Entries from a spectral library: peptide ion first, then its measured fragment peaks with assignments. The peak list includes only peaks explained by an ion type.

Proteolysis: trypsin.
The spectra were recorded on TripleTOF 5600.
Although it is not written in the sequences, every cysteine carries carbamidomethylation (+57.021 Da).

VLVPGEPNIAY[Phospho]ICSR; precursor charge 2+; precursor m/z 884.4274
m/z=155.082 | I=2 | id=internal PG
m/z=212.104 | I=2 | id=internal PN
m/z=213.159 | I=9 | id=b2
m/z=284.124 | I=10 | id=internal PGE
m/z=312.227 | I=3 | id=b3
m/z=422.175 | I=2 | id=y3
m/z=495.223 | I=2 | id=internal PGEPN
m/z=535.264 | I=6 | id=y4
m/z=587.260 | I=6 | id=y9++
m/z=595.341 | I=6 | id=b6
m/z=608.307 | I=4 | id=internal PGEPNI
m/z=720.303 | I=3 | id=y12-NH3++
m/z=849.331 | I=10 | id=y6
m/z=962.423 | I=4 | id=y7
m/z=1076.475 | I=3 | id=y8
m/z=1173.512 | I=31 | id=y9
m/z=1284.527 | I=1 | id=y10-H2O
m/z=1359.575 | I=5 | id=y11
m/z=1456.634 | I=100 | id=y12
m/z=1555.702 | I=11 | id=y13
m/z=1767.852 | I=77 | id=precursor
Reliability: high

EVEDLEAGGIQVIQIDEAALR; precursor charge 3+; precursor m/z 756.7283
m/z=175.120 | I=10 | id=y1
m/z=201.124 | I=13 | id=a2
m/z=211.109 | I=10 | id=b2-H2O
m/z=228.134 | I=6 | id=internal QV
m/z=242.151 | I=15 | id=internal IQ
m/z=245.079 | I=12 | id=internal ED
m/z=271.176 | I=13 | id=y2-NH3
m/z=288.205 | I=21 | id=y2
m/z=358.164 | I=17 | id=b3
m/z=359.242 | I=16 | id=y3
m/z=430.280 | I=33 | id=y4
m/z=455.179 | I=33 | id=b4-H2O
m/z=458.246 | I=9 | id=y8++
m/z=473.191 | I=11 | id=b4
m/z=559.322 | I=47 | id=y5
m/z=568.263 | I=19 | id=b5-H2O
m/z=586.269 | I=19 | id=b5
m/z=674.347 | I=78 | id=y6
m/z=697.304 | I=13 | id=b6-H2O
m/z=715.312 | I=21 | id=b6
m/z=768.422 | I=7 | id=y15-H2O++
m/z=786.345 | I=19 | id=b7
m/z=787.423 | I=100 | id=y7
m/z=825.356 | I=6 | id=b8-H2O
m/z=882.377 | I=9 | id=b9-H2O
m/z=897.484 | I=10 | id=y8-H2O
m/z=898.470 | I=21 | id=y8-NH3
m/z=900.390 | I=27 | id=b9
m/z=915.486 | I=79 | id=y8
m/z=1028.569 | I=83 | id=y9
m/z=1127.654 | I=20 | id=y10
m/z=1141.536 | I=23 | id=b11
m/z=1238.698 | I=4 | id=y11-NH3
m/z=1240.611 | I=29 | id=b12
m/z=1255.697 | I=11 | id=y11
m/z=1481.725 | I=6 | id=b14
m/z=1909.916 | I=5 | id=b18
Reliability: high

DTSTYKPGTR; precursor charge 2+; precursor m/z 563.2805
m/z=136.076 | I=11 | id=imm(Y)
m/z=175.122 | I=10 | id=y1
m/z=189.083 | I=15 | id=a2
m/z=199.068 | I=9 | id=b2-H2O
m/z=217.082 | I=15 | id=b2
m/z=286.106 | I=9 | id=b3-H2O
m/z=292.168 | I=9 | id=internal YK
m/z=333.188 | I=9 | id=y3
m/z=387.151 | I=9 | id=b4-H2O
m/z=413.215 | I=16 | id=y4-NH3
m/z=430.242 | I=86 | id=y4
m/z=550.214 | I=6 | id=b5-H2O
m/z=558.336 | I=27 | id=y5
m/z=704.374 | I=2 | id=y6-NH3
m/z=721.396 | I=26 | id=y6
m/z=909.472 | I=17 | id=y8
m/z=1010.536 | I=12 | id=y9
m/z=1125.552 | I=100 | id=precursor
Reliability: high